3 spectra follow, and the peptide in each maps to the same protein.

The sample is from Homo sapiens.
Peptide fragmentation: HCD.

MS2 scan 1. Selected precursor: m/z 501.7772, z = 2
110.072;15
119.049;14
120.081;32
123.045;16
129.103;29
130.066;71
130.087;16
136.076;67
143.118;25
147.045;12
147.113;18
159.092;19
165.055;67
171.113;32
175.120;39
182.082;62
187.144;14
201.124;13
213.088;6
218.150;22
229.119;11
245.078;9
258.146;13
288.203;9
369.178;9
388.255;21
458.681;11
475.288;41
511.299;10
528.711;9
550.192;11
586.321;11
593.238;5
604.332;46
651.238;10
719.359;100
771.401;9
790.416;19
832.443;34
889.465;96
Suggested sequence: LGLDESGLAK, confident, 99%
Fragment ions: 147.113 (y1); 218.150 (y2); 388.255 (y4); 475.288 (y5); 604.332 (y6); 719.359 (y7); 832.443 (y8); 889.465 (y9); 171.113 (b2); 129.103 (y1-H2O); 130.087 (y1-NH3); 201.124 (y2-NH3); 586.321 (y6-H2O); 143.118 (a2); 229.119 (int. LD); 245.078 (int. DE); 258.146 (int. SGL)

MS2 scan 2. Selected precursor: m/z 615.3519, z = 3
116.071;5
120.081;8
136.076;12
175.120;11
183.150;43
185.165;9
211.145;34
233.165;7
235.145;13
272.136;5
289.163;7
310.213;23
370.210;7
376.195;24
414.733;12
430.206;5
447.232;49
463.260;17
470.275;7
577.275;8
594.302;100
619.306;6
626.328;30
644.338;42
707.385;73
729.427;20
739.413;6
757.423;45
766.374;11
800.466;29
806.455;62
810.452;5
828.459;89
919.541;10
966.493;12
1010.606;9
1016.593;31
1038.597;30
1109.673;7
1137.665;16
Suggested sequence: RALESSIAPIVIFASNR, confident, 99%
Fragment ions: 175.120 (y1); 289.163 (y2); 376.195 (y3); 447.232 (y4); 594.302 (y5); 707.385 (y6); 806.455 (y7); 919.541 (y8); 1016.593 (y9); 470.275 (b4); 644.338 (b6); 757.423 (b7); 828.459 (b8); 414.733 (b8 2+); 463.260 (b9 2+); 1038.597 (b10); 1137.665 (b11); 272.136 (y2-NH3); 430.206 (y4-NH3); 577.275 (y5-NH3); 626.328 (b6-H2O); 739.413 (b7-H2O); 370.210 (b7-H2O 2+); 810.452 (b8-H2O); 729.427 (a7); 800.466 (a8); 1010.606 (a10); 1109.673 (a11); 183.150 (int. PI-CO); 211.145 (int. PI); 310.213 (int. PIV); 120.081 (imm F)

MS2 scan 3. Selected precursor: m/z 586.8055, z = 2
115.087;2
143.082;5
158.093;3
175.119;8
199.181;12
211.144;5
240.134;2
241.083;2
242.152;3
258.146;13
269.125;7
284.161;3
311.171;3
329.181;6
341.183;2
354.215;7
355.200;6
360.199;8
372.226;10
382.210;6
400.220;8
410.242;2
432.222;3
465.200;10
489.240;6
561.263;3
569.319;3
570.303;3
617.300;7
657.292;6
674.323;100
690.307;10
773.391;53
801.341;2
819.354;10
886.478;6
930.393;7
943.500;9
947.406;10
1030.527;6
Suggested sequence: AASGLVGQENAR, confident, 99%
Fragment ions: 175.119 (y1); 360.199 (y3); 489.240 (y4); 617.300 (y5); 674.323 (y6); 773.391 (y7); 886.478 (y8); 943.500 (y9); 1030.527 (y10); 143.082 (b2); 400.220 (b5); 158.093 (y1-NH3); 657.292 (y6-NH3); 269.125 (b4-H2O); 382.210 (b5-H2O); 115.087 (a2); 372.226 (a5); 240.134 (int. SGL-H2O); 258.146 (int. SGL); 329.181 (int. ASGL)

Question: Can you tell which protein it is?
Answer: RuvB-like 1 (RUVBL1, Q9Y265).

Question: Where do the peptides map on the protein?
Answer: LGLDESGLAK (24-33), AASGLVGQENAR (35-46), RALESSIAPIVIFASNR (317-333).

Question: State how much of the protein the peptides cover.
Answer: 39 of its 456 residues (9%).